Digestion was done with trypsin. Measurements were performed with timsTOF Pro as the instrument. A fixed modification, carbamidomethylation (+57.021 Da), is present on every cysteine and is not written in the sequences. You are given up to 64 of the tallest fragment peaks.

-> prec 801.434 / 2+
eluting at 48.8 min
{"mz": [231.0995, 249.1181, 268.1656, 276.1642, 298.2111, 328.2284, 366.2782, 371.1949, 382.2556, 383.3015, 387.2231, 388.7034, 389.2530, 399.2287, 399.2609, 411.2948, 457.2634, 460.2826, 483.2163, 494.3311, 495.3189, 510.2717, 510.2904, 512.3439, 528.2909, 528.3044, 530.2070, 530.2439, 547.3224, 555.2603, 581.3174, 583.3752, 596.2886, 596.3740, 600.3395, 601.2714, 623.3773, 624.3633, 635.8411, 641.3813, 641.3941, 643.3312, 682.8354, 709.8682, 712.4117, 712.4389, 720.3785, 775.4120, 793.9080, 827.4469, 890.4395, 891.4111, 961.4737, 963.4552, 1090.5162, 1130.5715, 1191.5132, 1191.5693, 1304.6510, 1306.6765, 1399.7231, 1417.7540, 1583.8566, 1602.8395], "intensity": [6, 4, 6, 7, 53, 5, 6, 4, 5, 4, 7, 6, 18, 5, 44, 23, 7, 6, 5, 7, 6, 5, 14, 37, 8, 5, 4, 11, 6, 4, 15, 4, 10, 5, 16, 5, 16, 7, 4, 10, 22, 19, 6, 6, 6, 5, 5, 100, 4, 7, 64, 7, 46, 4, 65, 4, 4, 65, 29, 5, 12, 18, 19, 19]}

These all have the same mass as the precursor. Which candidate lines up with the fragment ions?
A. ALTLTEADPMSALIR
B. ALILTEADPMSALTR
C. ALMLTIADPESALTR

Answer: B
The b and y ions that match come to 2 for A, 18 for B and 5 for C.

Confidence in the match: 99%
Identified fragments:
276.1642 y2
298.2111 b3
383.3015 a4
389.2530 y3
411.2948 b4
457.2634 internal ILTE
460.2826 y4
494.3311 b5-H2O
512.3439 b5
547.3224 y5
596.2886 y11^2
623.3773 b6-H2O
641.3813 b6
712.4117 b7
775.4120 y7
827.4469 b8
890.4395 y8
961.4737 y9
1090.5162 y10
1191.5693 y11
1304.6510 y12
1399.7231 y13-H2O
1417.7540 y13